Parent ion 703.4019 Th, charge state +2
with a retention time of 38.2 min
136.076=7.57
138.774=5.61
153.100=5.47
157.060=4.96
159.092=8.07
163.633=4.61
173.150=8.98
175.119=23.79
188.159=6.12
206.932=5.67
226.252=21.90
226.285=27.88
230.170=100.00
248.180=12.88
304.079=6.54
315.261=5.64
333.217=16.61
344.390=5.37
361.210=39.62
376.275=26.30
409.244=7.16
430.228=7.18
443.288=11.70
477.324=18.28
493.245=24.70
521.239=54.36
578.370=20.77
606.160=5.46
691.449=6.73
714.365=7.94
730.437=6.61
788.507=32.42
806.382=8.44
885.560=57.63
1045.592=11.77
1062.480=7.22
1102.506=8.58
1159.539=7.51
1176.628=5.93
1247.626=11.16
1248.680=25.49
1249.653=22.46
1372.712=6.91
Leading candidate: [TMT6plex]-MC[Carbamidomethyl]PPLTTK[TMT6plex]
Match probability: 99%
Lower-ranked matches: none close
PTMs: a TMT 6/10/11-plex tag on the N-terminus, carbamidomethylation on C2 and a TMT 6/10/11-plex tag on K8
Chemical formula: C56[13C]8H110N12[15N]2O16S2
Calculated mass: 1404.7875 Da
Precursor error: +1.3 ppm
Explained intensity: 59%
Backbone bonds with an ion: 7 of 7
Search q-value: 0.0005
Order not shown by the fragments: none
What each peak is: 376.275 [y1], 477.324 [y2], 578.370 [y3], 691.449 [y4], 788.507 [y5], 885.560 [y6], 443.288 [y6 2+], 1045.592 [y7], 361.210 [b1], 521.239 [b2], 333.217 [a1], 493.245 [a2], 409.244 [int. PPLT], 230.170 [tag ion]

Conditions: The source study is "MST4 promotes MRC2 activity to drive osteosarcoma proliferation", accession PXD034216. The biological source of the sample is Homo sapiens. Conditions of this sample: strain: SaOS-2; material: osteosarcoma cells; tmt mix: MST4 overexpression and empty vector control, three replicates each. The enzyme used for digestion was trypsin. Spectra from Orbitrap Fusion, fragmentation method HCD.